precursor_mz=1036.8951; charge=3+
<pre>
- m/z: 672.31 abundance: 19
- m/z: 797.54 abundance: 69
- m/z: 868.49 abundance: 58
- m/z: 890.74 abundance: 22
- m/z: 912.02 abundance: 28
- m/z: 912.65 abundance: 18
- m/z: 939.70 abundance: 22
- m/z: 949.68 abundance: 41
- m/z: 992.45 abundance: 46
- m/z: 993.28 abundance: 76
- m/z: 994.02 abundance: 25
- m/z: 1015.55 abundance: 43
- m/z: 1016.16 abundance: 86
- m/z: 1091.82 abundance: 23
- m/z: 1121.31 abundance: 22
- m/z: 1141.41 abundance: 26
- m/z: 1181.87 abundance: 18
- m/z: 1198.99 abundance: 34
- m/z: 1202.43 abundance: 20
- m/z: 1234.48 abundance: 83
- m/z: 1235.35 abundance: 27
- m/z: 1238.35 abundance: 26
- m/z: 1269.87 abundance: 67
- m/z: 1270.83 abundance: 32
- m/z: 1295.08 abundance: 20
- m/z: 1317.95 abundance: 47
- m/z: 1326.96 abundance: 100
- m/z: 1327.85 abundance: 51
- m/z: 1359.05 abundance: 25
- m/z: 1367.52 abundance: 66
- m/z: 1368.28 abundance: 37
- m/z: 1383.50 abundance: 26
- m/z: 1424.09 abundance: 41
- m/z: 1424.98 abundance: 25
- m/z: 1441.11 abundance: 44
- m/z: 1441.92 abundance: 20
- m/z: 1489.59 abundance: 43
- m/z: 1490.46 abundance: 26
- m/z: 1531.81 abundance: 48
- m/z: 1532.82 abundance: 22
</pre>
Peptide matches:
- [+26.0157]-IGM[+15.9949]TQVFAENGDLIPVTVIEAAPNVVLQK (40%)
Fragment annotation:
672.31: b6
797.54: y7
868.49: y8
939.70: y9
1121.31: b21^2+
1181.87: y11
1383.50: y26^2+
1531.81: b14
1532.82: b14 M+1

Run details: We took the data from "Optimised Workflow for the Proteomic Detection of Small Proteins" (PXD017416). Biological source: Bacillus subtilis subsp. subtilis str. 168. Conditions of this sample: strain: 168 trp+; material: cells (intracellular proteins); extract: Lys-C digest; method: LTQ Orbitrap Elite, CID. Fragmentation type: CID. Low-resolution MS/MS; allow 0.5 m/z on fragment masses.